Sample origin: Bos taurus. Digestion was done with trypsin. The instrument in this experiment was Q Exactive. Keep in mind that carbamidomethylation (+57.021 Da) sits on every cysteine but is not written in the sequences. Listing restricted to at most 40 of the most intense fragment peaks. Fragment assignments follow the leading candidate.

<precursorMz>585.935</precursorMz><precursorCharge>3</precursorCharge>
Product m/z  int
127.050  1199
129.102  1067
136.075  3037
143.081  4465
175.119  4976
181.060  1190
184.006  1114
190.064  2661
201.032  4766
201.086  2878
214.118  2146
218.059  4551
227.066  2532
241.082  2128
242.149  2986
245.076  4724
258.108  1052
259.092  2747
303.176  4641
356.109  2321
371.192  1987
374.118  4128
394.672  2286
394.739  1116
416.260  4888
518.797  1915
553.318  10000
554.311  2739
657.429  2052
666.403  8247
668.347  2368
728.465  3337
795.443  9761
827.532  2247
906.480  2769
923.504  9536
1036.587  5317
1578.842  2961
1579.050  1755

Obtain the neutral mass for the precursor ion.
The value is 1754.783 Da, the product of (m/z − 1.00728) and 3.

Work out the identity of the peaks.
175.119 (y1 +R); 303.176 (y2 +Q); 416.260 (y3 +L); 553.318 (y4 +H); 666.403 (y5 +L); 795.443 (y6 +E); 923.504 (y7 +Q); 1036.587 (y8 +L); 518.797 (y8^2); 218.059 (b2 +GC); 906.480 (y7-NH3); 190.064 (a2); 227.066 (int(ED-H2O)); 241.082 (int(EE-H2O)); 242.149 (int(LQ)); 245.076 (int(ED)); 258.108 (int(QE)); 259.092 (int(EE)); 356.109 (int(EDE-H2O)); 371.192 (int(ELQ)); 374.118 (int(EDE))

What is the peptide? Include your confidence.
  GCEDEELQELHLQR (99%)

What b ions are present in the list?
b2.

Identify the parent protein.
Myosin IG (MYO1G, A0A3Q1LLG5), residues 210 to 223.

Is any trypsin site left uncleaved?
There are none.